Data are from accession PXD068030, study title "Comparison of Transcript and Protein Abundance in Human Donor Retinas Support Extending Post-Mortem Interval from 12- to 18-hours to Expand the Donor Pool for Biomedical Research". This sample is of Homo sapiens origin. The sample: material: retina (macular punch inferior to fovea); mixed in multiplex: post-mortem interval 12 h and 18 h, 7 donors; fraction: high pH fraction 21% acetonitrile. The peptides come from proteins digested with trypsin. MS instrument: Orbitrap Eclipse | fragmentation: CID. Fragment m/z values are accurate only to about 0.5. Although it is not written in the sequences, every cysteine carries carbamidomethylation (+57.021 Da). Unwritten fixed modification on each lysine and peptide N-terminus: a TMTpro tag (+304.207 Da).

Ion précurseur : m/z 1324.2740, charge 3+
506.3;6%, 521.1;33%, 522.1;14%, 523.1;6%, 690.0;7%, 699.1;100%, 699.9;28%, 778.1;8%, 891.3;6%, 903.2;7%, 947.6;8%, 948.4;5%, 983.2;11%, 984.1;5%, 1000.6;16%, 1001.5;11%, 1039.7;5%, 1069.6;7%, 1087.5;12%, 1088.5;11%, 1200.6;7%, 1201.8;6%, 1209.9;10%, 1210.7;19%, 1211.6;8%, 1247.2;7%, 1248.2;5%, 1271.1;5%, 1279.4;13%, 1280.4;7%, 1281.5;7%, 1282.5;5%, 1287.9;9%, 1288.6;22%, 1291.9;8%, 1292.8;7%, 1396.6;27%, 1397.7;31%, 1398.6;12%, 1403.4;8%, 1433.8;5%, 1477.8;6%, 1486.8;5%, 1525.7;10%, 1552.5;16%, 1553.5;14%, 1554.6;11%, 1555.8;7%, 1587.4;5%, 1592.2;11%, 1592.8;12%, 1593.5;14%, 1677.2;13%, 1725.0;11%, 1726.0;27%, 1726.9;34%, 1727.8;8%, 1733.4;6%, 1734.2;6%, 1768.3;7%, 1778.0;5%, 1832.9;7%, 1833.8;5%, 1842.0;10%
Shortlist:
1. AEDEECENDGVGGNLLCSYGTPPDSPGNLLSFPR [highly likely, 90%]
Calculated mass: 3969.7958 Da | Bonds covered: 7 of 33 | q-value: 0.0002 | Source protein: Phosphatidylinositol 5-phosphate 4-kinase type-2 beta (PIP4K2B, P78356) | Neutral mass: 3969.800 Da
Matched peaks:
506.3: y4
1000.6: y9
1087.5: y10
778.1: y15 2+
983.2: y18 2+
1039.7: y19 2+
1209.9: y23 2+
1552.5: b11
1733.4: b30 2+
1069.6: y10-H2O
1525.7: b26-H2O 2+
699.1: y13 2+ or b9 2+
1287.9: b21 2+ or y25 2+
1396.6: y13 or b9
1001.5: y9 M+1
1553.5: b11 M+1